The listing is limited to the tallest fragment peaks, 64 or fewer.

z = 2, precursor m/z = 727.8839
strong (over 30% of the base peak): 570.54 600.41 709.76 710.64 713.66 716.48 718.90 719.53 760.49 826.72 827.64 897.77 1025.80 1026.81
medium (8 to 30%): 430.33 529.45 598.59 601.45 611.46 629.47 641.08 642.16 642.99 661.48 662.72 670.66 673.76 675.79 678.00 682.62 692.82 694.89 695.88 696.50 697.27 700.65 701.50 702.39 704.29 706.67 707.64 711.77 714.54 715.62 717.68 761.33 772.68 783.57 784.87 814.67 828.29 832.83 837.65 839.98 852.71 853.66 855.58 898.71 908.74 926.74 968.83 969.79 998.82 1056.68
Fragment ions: 529.45 y5, 600.41 y6 +A, 713.66 y7 +L, 826.72 y8 +L, 897.77 y9 +A, 968.83 y10 +A, 1025.80 y11 +G, 430.33 b5, 629.47 b8 +GAA, 855.58 b10 +LL, 926.74 b11 +A, 837.65 b10-H2O, 908.74 b11-H2O, 718.90 precursor-H2O(2+), 601.45 y6 iso1, 714.54 y7 iso1, 827.64 y8 iso1, 898.71 y9 iso1, 969.79 y10 iso1, 1026.81 y11 iso1
Match: DGSGLGAALLAASHSK [near certain, 99%]
Modifications: none
Theoretical neutral mass: 1453.7525 Da
Mass error: +0.5 ppm
Share of listed intensity explained: 45%
Cleavages seen: 7 of 15
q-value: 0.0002
Neutral mass: 1453.753 Da
Order not fixed by the main ion series: D1-L5, A12-K16

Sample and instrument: Sample species: Selaginella moellendorffii. The sample: run type: fraction series; material: green tissue; extract: native protein extract, size exclusion chromatography; fraction: SEC fraction 05. Proteins were subjected to digestion with trypsin. The mass spectrometer was Orbitrap Fusion Lumos. Fragments were measured at unit resolution, so match them within 0.5 m/z.